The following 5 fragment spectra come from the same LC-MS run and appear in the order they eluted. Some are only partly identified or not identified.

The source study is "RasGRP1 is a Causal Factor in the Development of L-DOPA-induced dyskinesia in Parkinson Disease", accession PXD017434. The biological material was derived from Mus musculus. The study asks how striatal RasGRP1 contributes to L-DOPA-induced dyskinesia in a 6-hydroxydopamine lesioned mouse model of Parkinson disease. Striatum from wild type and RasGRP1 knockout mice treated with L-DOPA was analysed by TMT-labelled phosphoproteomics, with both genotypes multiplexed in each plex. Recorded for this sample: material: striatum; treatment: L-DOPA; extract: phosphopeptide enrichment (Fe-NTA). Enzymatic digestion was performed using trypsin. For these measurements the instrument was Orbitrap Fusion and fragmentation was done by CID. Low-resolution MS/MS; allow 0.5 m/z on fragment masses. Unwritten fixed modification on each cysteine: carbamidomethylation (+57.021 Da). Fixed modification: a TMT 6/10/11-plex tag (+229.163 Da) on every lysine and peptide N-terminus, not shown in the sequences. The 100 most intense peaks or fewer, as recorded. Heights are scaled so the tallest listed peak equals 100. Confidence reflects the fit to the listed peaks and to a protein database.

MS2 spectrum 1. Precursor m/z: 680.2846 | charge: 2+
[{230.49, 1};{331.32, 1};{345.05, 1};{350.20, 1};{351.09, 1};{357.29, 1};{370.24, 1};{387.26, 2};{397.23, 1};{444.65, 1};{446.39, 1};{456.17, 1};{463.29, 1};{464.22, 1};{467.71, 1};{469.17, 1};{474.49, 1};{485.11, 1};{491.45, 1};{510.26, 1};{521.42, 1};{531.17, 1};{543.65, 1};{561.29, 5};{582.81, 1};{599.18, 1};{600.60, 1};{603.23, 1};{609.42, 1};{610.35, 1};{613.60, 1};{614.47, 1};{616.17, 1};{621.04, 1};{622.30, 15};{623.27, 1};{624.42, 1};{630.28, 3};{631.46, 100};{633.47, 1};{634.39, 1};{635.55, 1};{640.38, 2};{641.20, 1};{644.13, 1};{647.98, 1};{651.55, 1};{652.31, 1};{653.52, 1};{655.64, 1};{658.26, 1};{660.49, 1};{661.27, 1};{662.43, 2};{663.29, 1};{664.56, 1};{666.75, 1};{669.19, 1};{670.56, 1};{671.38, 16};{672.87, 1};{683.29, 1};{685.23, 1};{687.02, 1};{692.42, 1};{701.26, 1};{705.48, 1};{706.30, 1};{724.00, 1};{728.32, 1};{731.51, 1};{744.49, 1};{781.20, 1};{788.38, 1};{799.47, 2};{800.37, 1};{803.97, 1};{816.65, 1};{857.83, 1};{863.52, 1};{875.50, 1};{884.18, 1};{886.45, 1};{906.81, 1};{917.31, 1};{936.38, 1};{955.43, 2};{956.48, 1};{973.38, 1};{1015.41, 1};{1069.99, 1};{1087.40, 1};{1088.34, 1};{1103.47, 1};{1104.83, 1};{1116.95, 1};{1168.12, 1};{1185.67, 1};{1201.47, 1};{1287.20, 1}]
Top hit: DTDS(ph)TGSPDR - 45% / DTDSTGS(ph)PDR - 30% / DTDST(ph)GSPDR - 15%
Positional isomers that this scan does not fully resolve.
Annotated peaks for the leading candidate:
- 387.26: y3
- 561.29: b3
- 630.28: b4-H3PO4
- 631.46: p-H3PO4++
- 671.38: p-H2O++
- 955.43: b7-H2O
- 956.48: b7-H2O M+1

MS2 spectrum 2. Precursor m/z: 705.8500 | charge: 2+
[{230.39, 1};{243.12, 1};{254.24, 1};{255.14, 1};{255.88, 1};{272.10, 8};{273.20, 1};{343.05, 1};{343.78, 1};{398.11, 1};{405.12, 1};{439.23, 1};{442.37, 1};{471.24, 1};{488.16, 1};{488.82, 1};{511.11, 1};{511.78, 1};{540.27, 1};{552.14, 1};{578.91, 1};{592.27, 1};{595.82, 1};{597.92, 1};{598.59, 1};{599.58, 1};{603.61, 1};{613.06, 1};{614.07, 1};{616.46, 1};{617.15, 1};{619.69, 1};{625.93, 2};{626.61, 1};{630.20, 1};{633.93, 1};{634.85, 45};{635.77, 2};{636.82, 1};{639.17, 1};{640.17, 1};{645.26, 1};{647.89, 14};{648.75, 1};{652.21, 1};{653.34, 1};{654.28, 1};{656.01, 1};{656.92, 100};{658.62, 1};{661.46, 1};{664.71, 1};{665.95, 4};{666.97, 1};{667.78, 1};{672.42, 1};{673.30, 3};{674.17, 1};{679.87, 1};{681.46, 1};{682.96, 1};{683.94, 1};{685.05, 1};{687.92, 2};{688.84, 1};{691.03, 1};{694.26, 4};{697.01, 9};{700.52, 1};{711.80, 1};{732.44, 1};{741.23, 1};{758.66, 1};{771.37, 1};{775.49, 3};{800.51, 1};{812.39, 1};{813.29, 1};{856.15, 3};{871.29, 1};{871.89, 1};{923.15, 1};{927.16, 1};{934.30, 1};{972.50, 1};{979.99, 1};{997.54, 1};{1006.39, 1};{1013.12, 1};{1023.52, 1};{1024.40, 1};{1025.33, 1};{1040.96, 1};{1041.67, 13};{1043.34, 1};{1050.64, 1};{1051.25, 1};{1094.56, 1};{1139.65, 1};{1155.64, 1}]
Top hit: IQQTGNTS(ph)PR - 55% / anything else - 45%
Annotated peaks:
- 272.10: y2
- 656.92: p-H3PO4++
- 694.26: y6-NH3
- 697.01: p-H2O++
- 1041.67: b8-H3PO4

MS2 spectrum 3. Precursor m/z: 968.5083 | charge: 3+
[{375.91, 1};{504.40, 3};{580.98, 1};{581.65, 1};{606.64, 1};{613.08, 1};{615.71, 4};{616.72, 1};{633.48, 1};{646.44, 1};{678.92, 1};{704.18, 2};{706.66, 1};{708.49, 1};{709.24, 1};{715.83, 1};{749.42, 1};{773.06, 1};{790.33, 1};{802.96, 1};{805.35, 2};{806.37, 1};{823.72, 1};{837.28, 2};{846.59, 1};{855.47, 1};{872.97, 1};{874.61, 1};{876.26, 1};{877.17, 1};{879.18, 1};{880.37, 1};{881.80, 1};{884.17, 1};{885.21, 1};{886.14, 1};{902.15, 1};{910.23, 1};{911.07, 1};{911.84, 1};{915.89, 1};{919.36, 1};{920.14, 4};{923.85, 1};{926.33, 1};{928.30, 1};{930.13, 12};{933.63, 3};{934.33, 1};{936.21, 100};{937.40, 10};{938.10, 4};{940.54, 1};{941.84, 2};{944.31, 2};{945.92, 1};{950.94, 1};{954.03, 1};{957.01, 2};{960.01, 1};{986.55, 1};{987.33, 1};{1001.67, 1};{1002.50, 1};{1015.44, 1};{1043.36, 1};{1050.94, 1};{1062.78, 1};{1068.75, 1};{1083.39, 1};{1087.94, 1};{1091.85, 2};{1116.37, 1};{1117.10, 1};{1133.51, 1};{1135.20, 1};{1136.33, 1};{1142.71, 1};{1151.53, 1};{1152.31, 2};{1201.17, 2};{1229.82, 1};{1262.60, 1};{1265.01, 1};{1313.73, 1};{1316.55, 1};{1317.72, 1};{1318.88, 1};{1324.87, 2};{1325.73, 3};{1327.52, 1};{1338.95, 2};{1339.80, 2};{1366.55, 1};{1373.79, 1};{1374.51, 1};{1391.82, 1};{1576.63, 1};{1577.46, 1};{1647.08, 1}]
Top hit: SKKES(ph)GEGAEAEGATAEGAK - 60% / S(ph)KKESGEGAEAEGATAEGAK - 35%
Positional isomers that this scan does not fully resolve.
Annotated peaks for the leading candidate:
- 504.40: y3
- 615.71: b5-H3PO4++
- 837.28: b10-H3PO4++
- 933.63: y8
- 936.21: p-H3PO4+++
- 1091.85: b15-H2O++

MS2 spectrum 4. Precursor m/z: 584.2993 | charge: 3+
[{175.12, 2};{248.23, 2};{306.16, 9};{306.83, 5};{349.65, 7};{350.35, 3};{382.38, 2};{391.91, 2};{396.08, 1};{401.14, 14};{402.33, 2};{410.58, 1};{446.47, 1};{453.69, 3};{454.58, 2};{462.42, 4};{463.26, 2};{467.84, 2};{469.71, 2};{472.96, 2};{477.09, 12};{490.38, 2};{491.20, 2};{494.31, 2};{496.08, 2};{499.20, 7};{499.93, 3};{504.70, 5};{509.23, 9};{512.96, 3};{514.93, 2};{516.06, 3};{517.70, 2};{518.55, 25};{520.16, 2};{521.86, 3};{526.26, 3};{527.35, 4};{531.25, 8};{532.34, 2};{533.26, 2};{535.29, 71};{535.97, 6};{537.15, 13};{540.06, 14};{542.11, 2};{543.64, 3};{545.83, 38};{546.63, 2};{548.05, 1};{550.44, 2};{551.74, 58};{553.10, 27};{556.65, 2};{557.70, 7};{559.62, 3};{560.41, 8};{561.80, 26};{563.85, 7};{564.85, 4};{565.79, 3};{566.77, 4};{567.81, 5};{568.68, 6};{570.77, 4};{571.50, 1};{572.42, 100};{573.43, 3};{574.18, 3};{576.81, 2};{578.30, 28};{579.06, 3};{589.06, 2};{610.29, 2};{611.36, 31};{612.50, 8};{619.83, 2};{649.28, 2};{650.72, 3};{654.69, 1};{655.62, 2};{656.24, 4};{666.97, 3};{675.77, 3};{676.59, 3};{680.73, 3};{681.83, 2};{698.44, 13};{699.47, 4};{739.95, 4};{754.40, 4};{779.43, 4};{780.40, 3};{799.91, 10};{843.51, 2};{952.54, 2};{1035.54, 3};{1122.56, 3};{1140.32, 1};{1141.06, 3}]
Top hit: LETT(ph)PTTSPLPER - 95%
Annotated peaks:
- 175.12: y1
- 306.16: y5++
- 401.14: y3
- 402.33: y3 M+1
- 477.09: b6++
- 518.55: b7-H2O++
- 521.86: b8-H3PO4++
- 551.74: p-H3PO4+++
- 561.80: b8-H2O++
- 578.30: p-H2O+++
- 611.36: y5
- 612.50: y5 M+1
- 698.44: y6
- 699.47: y6 M+1
- 739.95: b12-H3PO4++
- 754.40: b4

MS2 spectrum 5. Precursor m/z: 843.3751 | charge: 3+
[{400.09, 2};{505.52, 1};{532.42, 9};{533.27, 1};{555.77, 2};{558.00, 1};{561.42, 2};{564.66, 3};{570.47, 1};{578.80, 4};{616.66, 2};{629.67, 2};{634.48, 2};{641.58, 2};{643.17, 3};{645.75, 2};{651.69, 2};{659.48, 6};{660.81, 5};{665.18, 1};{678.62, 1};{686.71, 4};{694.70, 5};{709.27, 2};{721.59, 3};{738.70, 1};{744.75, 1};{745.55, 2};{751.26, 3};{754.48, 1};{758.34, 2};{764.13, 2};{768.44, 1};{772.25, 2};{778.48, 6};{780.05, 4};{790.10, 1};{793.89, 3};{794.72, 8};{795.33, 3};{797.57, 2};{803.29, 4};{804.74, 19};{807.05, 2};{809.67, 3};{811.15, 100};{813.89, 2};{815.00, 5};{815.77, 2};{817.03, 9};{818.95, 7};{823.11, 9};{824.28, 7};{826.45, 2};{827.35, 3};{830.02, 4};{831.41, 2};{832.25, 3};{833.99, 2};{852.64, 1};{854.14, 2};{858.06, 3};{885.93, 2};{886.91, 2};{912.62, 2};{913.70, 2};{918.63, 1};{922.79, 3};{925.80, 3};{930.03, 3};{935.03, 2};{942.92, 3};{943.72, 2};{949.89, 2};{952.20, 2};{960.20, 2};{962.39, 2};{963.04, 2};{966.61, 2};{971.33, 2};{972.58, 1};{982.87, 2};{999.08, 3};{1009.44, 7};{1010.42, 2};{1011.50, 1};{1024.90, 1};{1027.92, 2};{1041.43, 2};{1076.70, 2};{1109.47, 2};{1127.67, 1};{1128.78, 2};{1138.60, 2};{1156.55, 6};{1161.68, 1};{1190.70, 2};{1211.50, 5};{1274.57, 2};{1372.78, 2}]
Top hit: CSS(ph)IGVQDSEFPDHQPYPR - 55% / CS(ph)SIGVQDSEFPDHQPYPR - 40%
Positional isomers that this scan does not fully resolve.
Annotated peaks for the leading candidate:
- 532.42: y4
- 533.27: y4 M+1
- 659.48: b4-H3PO4
- 811.15: p-H3PO4+++
- 817.03: b13-H3PO4++
- 885.93: b14-H3PO4++
- 942.92: y16++
- 1009.44: y8
- 1010.42: y8 M+1
- 1041.43: b7